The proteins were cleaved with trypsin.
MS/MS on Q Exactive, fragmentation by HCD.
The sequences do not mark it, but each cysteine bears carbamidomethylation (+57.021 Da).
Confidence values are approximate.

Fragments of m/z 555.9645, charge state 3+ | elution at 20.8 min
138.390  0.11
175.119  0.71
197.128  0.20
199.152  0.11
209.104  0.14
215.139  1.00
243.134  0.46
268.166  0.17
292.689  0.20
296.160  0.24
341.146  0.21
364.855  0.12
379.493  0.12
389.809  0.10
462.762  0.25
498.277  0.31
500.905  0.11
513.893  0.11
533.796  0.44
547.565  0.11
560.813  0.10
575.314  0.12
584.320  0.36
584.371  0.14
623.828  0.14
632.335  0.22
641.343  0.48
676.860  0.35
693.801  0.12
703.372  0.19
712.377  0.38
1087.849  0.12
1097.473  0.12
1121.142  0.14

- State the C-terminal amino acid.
  R, that is, arginine.

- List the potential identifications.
  #1 ELAANTAAPAGDRPRR	99%

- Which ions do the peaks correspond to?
  y1 at 175.119 | a2 at 215.139 | b2 at 243.134 | y4++ at 292.689 | b3-H2O at 296.160 | internal PAGD at 341.146 | y8++ at 462.762 | y9++ at 498.277 | y10++ at 533.796 | y11-H2O++ at 575.314 | y11++ at 584.320 | y4 at 584.371 | y12-H2O++ at 632.335 | y12++ at 641.343 | y13++ at 676.860 | y14-H2O++ at 703.372 | y14++ at 712.377

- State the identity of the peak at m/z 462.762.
  m/z 462.762 = y8++; the last 8 residues (PAGDRPRR), charge 2+.

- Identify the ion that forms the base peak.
  The peak at m/z 215.139 belongs to a2, i.e. the first 2 residues (EL), charge 1+, minus CO.

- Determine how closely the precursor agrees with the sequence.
  Theoretical m/z 555.9642; mass error +0.6 ppm.